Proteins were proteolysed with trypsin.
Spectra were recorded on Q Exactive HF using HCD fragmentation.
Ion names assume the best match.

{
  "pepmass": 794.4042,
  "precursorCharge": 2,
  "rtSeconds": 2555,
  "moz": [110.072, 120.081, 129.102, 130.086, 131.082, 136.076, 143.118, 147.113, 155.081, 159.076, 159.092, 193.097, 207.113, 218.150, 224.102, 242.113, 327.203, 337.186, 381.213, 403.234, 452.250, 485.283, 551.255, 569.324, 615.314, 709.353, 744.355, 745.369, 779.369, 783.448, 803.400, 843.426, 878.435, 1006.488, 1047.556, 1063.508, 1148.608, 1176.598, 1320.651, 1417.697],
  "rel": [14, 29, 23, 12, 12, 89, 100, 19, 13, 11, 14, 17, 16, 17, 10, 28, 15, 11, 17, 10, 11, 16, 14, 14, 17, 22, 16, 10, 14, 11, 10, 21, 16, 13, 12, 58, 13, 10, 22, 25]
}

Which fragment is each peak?
y1 +K	147.11
y2 +A	218.15
y3 +Y	381.21
y4 +A	452.25
y5 +Y	615.31
y6 +E	744.36
y7 +V	843.43
y8 +Y	1006.49
y9 +G	1063.51
y10 +I	1176.60
y12 +GS	1320.65
y13 +P	1417.70
y13++	709.35
y1-H2O	129.10
y1-NH3	130.09
a1	143.12
int. PG	155.08
int. PGS-H2O	224.10
int. PGS	242.11
imm(Y)	136.08

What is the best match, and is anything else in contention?
[Carbamidomethyl]-LPGSIGYVEYAYAK, strong, 85%

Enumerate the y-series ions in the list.
y1, y2, y3, y4, y5, y6, y7, y8, y9, y10, y12 and y13.

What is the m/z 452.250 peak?
The signal at m/z 452.250 corresponds to y4, namely the last 4 residues (AYAK), charge 1+.

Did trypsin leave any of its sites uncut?
Zero.